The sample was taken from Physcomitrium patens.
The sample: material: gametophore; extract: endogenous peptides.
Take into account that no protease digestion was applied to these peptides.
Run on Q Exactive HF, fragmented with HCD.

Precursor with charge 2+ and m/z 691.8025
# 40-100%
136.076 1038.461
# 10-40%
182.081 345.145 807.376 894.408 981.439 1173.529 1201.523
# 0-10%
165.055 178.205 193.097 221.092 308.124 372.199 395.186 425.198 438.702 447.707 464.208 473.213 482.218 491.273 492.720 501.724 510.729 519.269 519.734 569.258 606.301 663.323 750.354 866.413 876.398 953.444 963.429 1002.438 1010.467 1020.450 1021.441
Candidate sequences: {"RTNFSGSGSSGYY": "99%"}
Elemental formula: C59H83N17O22
Theoretical neutral mass: 1381.5899 Da
Mass error: +0.4 ppm
Cleavages seen: 10 of 12
Neutral mass: 1381.590 Da
Peak identities: immonium Y (136.08), y1+ (182.08), int. GY-CO (193.10), int. GY (221.09), int. SGY (308.12), y2+ (345.15), b3+ (372.20), b8-H2O++ (395.19), b9-H2O++ (438.70), b9++ (447.71), b10-H2O++ (482.22), a4+ (491.27), b11-H2O++ (510.73), b4+ (519.27), b11++ (519.73), b5+ (606.30), b6+ (663.32), b7+ (750.35), b8+ (807.38), a9+ (866.41), b9-H2O+ (876.40), b9+ (894.41), a10+ (953.44), b10-H2O+ (963.43), b10+ (981.44), a11+ (1010.47), b11-H2O+ (1020.45), b11-NH3+ (1021.44), b11+ (1038.46), a12+ (1173.53), b12+ (1201.52)